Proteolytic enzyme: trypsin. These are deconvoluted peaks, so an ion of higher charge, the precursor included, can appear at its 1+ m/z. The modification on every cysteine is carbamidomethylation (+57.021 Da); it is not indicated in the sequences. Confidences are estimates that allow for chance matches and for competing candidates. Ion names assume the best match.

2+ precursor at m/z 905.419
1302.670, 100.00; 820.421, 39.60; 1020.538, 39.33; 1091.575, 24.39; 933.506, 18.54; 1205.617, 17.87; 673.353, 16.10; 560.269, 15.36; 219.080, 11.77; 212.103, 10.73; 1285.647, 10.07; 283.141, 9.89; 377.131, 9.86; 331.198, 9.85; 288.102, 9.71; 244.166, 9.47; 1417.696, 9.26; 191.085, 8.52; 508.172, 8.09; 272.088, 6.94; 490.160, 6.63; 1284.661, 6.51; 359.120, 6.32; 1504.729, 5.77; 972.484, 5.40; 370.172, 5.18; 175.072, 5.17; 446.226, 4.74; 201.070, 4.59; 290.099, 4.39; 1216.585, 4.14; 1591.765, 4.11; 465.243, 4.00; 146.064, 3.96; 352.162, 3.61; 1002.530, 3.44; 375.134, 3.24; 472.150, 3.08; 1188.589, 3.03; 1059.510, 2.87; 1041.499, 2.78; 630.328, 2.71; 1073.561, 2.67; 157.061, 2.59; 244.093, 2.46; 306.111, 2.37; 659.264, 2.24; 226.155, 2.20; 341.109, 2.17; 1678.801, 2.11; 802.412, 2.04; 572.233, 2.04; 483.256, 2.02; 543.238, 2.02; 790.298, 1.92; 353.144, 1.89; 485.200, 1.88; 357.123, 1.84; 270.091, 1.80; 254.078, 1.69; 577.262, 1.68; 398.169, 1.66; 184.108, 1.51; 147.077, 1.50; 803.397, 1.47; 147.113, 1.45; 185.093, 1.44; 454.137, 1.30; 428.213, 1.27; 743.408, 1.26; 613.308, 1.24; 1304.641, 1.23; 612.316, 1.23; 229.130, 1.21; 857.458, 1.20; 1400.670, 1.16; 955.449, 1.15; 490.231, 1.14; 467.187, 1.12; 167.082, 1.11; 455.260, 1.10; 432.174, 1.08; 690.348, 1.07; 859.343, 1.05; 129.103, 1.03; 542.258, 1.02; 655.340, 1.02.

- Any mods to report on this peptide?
  No.

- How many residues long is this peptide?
  It has 17 residues.

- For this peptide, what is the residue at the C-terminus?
  K (lysine).

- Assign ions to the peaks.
  147.113 -> y1, 244.166 -> y2, 331.198 -> y3, 446.226 -> y4, 560.269 -> y5, 673.353 -> y6, 820.421 -> y7, 933.506 -> y8, 1020.538 -> y9, 1091.575 -> y10, 1205.617 -> y11, 1302.670 -> y12, 1417.696 -> y13, 1504.729 -> y14, 1591.765 -> y15, 1678.801 -> y16, 219.080 -> b2, 306.111 -> b3, 508.172 -> b5, 790.298 -> b8, 129.103 -> y1-H2O, 226.155 -> y2-H2O, 428.213 -> y4-H2O, 542.258 -> y5-H2O, 543.238 -> y5-NH3, 655.340 -> y6-H2O, 802.412 -> y7-H2O, 803.397 -> y7-NH3, 1002.530 -> y9-H2O, 1073.561 -> y10-H2O, 1188.589 -> y11-NH3, 1284.661 -> y12-H2O, 1285.647 -> y12-NH3, 1400.670 -> y13-NH3, 201.070 -> b2-H2O, 288.102 -> b3-H2O, 375.134 -> b4-H2O, 490.160 -> b5-H2O, 191.085 -> a2, 147.077 -> internal SS-CO, 157.061 -> internal SS-H2O, 167.082 -> internal SP-H2O, 175.072 -> internal SS, 184.108 -> internal PN-CO, 185.093 -> internal SP, 212.103 -> internal PN, 272.088 -> internal SSD-H2O, 283.141 -> internal PNA, 290.099 -> internal SSD, 370.172 -> internal PNAS, 377.131 -> internal SSSD, 398.169 -> internal DPNA, 483.256 -> internal PNASI, 490.231 -> internal FLND, 630.328 -> internal PNASIF

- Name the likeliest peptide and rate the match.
  * MSSSDPNASIFLNDSPK - 99%

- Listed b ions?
  b2, b3, b5 and b8.

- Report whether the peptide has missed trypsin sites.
  It has none.

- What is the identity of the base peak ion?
  What appears at m/z 1302.670 is y12, namely the last 12 residues (PNASIFLNDSPK), charge 1+.